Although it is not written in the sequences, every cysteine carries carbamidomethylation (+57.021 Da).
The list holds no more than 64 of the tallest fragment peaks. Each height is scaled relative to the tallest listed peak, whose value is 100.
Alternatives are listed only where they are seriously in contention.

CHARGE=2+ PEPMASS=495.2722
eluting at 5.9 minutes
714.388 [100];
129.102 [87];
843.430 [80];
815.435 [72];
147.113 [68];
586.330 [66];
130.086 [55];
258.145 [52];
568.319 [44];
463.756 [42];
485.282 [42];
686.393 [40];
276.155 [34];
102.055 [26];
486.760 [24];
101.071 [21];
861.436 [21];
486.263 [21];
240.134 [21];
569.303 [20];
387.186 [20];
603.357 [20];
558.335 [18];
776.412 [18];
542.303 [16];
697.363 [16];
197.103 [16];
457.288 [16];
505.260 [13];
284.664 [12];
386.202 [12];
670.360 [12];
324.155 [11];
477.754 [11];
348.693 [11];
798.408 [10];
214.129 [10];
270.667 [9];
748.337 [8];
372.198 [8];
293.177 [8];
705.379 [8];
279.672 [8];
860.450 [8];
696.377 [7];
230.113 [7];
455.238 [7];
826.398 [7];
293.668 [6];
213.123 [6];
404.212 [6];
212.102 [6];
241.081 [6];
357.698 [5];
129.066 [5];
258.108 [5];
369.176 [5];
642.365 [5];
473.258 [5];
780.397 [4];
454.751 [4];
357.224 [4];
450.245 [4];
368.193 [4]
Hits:
  GRASLTQEK, 99%
Molecular formula: C40H72N14O15
Monoisotopic mass: 988.5302 Da
Error: -0.3 ppm
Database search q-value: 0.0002
Protein: NADP-dependent malic enzyme (ME1, P48163)
Location: 343-351
Organism: Homo sapiens
Order not fixed by the main ion series: G1-R2
Labelled peaks: 101.071 imm. Q; 102.055 imm. E; 129.102 y1-H2O; 130.086 y1-NH3; 147.113 y1; 197.103 b2-NH3; 212.102 int. TQ-H2O; 214.129 b2; 230.113 int. TQ; 258.108 int. QE; 258.145 y2-H2O; 276.155 y2; 284.664 b6-H2O^2; 293.668 b6^2; 348.693 b7-H2O^2; 357.698 b7^2; 372.198 b4; 386.202 y3-H2O; 387.186 y3-NH3; 404.212 y3; 457.288 a5; 485.282 b5; 486.263 parent-H2O^2; 486.760 parent-NH3^2; 505.260 y4; 558.335 a6; 568.319 b6-H2O; 569.303 b6-NH3; 586.330 b6; 686.393 a7; 696.377 b7-H2O; 697.363 b7-NH3; 705.379 y6; 714.388 b7; 776.412 y7; 815.435 a8; 826.398 b8-NH3; 843.430 b8

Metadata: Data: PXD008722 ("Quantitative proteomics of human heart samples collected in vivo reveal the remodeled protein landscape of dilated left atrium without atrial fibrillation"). The origin of the sample is Homo sapiens. Recorded for this sample: material: right atrium biopsy; clinical group: mitral valve regurgitation; fraction: 9. Peptides were generated by digestion with trypsin. Instrument: Q Exactive, HCD.